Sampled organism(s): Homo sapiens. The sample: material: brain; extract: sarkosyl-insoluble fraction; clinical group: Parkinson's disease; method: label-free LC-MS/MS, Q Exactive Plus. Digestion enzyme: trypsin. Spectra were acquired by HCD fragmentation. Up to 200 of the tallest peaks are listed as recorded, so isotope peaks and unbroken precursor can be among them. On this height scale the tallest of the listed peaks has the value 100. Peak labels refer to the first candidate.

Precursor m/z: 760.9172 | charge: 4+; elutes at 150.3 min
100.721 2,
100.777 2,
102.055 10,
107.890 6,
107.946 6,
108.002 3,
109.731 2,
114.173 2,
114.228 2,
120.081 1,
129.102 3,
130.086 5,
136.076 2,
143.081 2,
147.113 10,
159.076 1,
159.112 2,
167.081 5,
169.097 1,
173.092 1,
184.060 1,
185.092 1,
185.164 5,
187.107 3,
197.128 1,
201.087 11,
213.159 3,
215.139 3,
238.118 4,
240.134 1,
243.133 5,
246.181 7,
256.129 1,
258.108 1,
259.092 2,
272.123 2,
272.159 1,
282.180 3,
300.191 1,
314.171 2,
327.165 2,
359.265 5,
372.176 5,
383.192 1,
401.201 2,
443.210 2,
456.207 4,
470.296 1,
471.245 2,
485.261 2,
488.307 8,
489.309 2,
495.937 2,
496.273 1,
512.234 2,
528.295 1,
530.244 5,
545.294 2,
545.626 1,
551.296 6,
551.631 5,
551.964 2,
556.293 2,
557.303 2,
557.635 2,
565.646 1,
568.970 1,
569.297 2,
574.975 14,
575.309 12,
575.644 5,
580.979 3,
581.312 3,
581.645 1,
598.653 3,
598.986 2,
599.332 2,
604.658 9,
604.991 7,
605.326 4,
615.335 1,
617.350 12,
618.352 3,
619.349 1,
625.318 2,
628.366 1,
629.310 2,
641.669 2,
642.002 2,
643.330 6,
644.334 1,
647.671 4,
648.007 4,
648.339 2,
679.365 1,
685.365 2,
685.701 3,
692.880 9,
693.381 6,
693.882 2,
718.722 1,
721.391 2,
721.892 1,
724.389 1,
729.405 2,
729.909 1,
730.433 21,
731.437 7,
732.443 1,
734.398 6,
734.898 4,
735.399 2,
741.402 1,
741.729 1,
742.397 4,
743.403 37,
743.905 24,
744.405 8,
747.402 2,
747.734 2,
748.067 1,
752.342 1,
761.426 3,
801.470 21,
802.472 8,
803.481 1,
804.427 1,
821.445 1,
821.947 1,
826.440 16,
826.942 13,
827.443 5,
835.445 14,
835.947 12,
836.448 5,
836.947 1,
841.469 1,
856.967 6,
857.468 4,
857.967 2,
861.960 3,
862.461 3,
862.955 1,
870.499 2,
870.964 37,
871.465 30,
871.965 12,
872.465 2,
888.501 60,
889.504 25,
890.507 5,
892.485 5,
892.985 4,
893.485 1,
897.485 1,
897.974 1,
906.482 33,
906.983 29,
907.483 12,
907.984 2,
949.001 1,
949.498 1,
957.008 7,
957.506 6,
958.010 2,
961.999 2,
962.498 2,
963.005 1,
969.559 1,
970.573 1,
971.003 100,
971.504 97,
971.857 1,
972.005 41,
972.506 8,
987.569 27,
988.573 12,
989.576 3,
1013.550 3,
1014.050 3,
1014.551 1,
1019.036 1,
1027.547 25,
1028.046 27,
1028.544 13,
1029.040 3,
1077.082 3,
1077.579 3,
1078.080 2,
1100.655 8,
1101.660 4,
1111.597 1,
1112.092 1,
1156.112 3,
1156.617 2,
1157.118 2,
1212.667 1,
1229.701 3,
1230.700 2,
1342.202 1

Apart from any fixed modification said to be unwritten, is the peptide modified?
No, none to report.

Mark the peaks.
[(971.003, "b19++"), (971.504, "b19++ 13C"), (888.501, "y8+"), (972.005, "b19++ 13C2"), (870.964, "b17++"), (743.403, "b14++"), (906.482, "b18++"), (871.465, "b17++ 13C"), (906.983, "b18++ 13C"), (987.569, "y9+"), (1028.046, "b20++ 13C"), (1027.547, "b20++"), (889.504, "y8+ 13C"), (743.905, "b14++ 13C"), (801.470, "y7+"), (730.433, "y6+"), (826.440, "b16-H2O++"), (835.445, "b16++"), (826.942, "b16-H2O++ 13C"), (1028.544, "b20++ 13C2"), (617.350, "y5+"), (988.573, "y9+ 13C"), (907.483, "b18++ 13C2"), (871.965, "b17++ 13C2"), (835.947, "b16++ 13C"), (201.087, "int. AE"), (102.055, "immonium E"), (147.113, "y1+"), (692.880, "b13++"), (604.658, "b18+++"), (488.307, "y4+"), (972.506, "b19++ 13C3"), (1100.655, "y10+"), (802.472, "y7+ 13C"), (744.405, "b14++ 13C2"), (604.991, "b18+++ 13C"), (731.437, "y6+ 13C"), (246.181, "y2+"), (734.398, "b14-H2O++"), (693.381, "b13++ 13C"), (130.086, "y1-NH3+"), (243.133, "int. EL"), (372.176, "int. IEE"), (359.265, "y3+"), (890.507, "y8+ 13C2"), (827.443, "b16-H2O++ 13C2"), (185.164, "int. LV-CO"), (167.081, "int. PS-H2O"), (836.448, "b16++ 13C2"), (648.007, "b19+++ 13C"), (734.898, "b14-H2O++ 13C"), (647.671, "b19+++"), (238.118, "int. PSA-H2O"), (456.207, "int. PSAAE"), (605.326, "b18+++ 13C2"), (1101.660, "y10+ 13C"), (618.352, "y5+ 13C"), (129.102, "y1-H2O+"), (1029.040, "b20++ 13C3"), (1229.701, "y11+"), (580.979, "b17+++"), (282.180, "int. LVS-H2O"), (187.107, "int. VS"), (581.312, "b17+++ 13C"), (213.159, "int. LV"), (1077.082, "b21++"), (861.960, "b17-H2O++"), (1077.579, "b21++ 13C"), (989.576, "y9+ 13C2"), (685.701, "b20+++ 13C"), (1156.112, "b23++"), (215.139, "int. EL-CO"), (862.461, "b17-H2O++ 13C"), (557.303, "b16+++"), (1156.617, "b23++ 13C"), (272.123, "int. AAE"), (495.937, "b14+++"), (721.391, "y14-NH3++"), (685.365, "b20+++"), (443.210, "int. AIEE"), (872.465, "b17++ 13C3"), (143.081, "int. AA"), (314.171, "int. AEL"), (907.984, "b18++ 13C3"), (259.092, "int. EE"), (870.499, "y8-H2O+"), (747.402, "b22+++"), (485.261, "int. IEEL"), (962.498, "b19-H2O++ 13C"), (693.882, "b13++ 13C2"), (747.734, "b22+++ 13C"), (1157.118, "b23++ 13C2"), (557.635, "b16+++ 13C"), (327.165, "int. PSAA"), (1230.700, "y11+ 13C"), (489.309, "y4+ 13C"), (648.339, "b19+++ 13C2"), (159.112, "int. VS-CO"), (961.999, "b19-H2O++"), (471.245, "int. EELV"), (401.201, "int. SAIE"), (735.399, "b14-H2O++ 13C2"), (1078.080, "b21++ 13C2"), (185.092, "int. PS"), (969.559, "y9-H2O+"), (256.129, "int. PSA"), (1112.092, "b22-H2O++ 13C"), (803.481, "y7+ 13C2"), (1111.597, "b22-H2O++"), (169.097, "int. VS-H2O"), (897.485, "b18-H2O++"), (862.955, "b17-H2O++ 13C2"), (897.974, "b18-NH3++"), (963.005, "b19-H2O++ 13C2"), (300.191, "int. LVS"), (496.273, "b14+++ 13C"), (470.296, "y4-H2O+"), (173.092, "int. AE-CO"), (272.159, "int. SAI"), (732.443, "y6+ 13C2"), (748.067, "b22+++ 13C2"), (721.892, "y14-NH3++ 13C"), (581.645, "b17+++ 13C2"), (836.947, "b16++ 13C3"), (1019.036, "b20-NH3++"), (159.076, "b2+")]

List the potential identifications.
ASSRLLVRPTSSETPSAAELVSAIEELVK (confidence 0.99)

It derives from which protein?
Triple functional domain protein (TRIO, O75962), residues 1890 to 1918.

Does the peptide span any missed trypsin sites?
Yes; the enzyme missed 1, after R4.

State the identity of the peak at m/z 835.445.
m/z 835.445 = b16++; the first 16 residues (ASSRLLVRPTSSETPS), charge 2+.

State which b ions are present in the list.
b2, b13, b14, b16, b17, b18, b19, b20, b21, b22 and b23.